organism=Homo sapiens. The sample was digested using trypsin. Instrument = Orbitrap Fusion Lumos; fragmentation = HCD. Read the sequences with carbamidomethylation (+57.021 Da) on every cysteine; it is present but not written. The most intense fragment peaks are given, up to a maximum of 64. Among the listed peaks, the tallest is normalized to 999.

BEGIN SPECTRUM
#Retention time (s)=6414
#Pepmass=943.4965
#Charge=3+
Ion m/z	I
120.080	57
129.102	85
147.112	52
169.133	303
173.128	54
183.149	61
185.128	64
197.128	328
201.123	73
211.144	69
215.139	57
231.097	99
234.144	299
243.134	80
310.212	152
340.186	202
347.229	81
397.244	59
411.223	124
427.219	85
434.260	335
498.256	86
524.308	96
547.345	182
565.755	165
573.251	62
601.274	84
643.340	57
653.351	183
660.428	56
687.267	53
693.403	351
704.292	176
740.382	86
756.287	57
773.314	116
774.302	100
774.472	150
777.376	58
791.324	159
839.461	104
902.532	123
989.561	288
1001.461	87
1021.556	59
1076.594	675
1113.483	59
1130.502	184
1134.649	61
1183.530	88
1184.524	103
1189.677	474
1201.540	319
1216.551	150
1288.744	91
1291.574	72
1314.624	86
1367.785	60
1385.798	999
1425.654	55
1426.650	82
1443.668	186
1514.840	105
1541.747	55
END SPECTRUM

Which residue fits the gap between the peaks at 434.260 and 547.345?
The residue mass of leucine or isoleucine (L/I) is 113.084, which matches the gap of 113.085.

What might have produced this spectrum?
{"LTDENMSPLEALEPVLSSQNILSISK": "high"}

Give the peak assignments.
129.102 = y1-H2O; 147.112 = y1; 173.128 = int. LS-CO; 183.149 = int. PL-CO; 185.128 = int. AL; 197.128 = b2-H2O; 201.123 = int. LS; 211.144 = int. PL; 215.139 = b2; 234.144 = y2; 243.134 = int. LE; 310.212 = int. PVL; 340.186 = int. PLE; 347.229 = y3; 397.244 = int. PVLS; 411.223 = int. PLEA; 427.219 = int. SPLE; 434.260 = y4; 524.308 = int. PLEAL; 547.345 = y5; 573.251 = b5; 653.351 = int. PLEALE; 660.428 = y6; 687.267 = b6-NH3; 693.403 = y13^2; 704.292 = b6; 773.314 = b7-H2O; 774.302 = b7-NH3; 774.472 = y7; 791.324 = b7; 902.532 = y8; 989.561 = y9; 1001.461 = b9; 1076.594 = y10; 1113.483 = b10-NH3; 1130.502 = b10; 1183.530 = b11-H2O; 1184.524 = b11-H2O 13C; 1189.677 = y11; 1201.540 = b11; 1288.744 = y12; 1314.624 = b12; 1367.785 = y13-H2O; 1385.798 = y13; 1425.654 = b13-H2O; 1426.650 = b13-NH3; 1443.668 = b13; 1514.840 = y14

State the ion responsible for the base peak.
The annotation at m/z 1385.798 is y13, which stands for the last 13 residues (PVLSSQNILSISK), charge 1+.

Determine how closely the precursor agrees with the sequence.
The calculated m/z equals 943.4914; accordingly, the error equals +5.4 ppm.

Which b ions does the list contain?
b2, b5, b6, b7, b9, b10, b11, b12 and b13.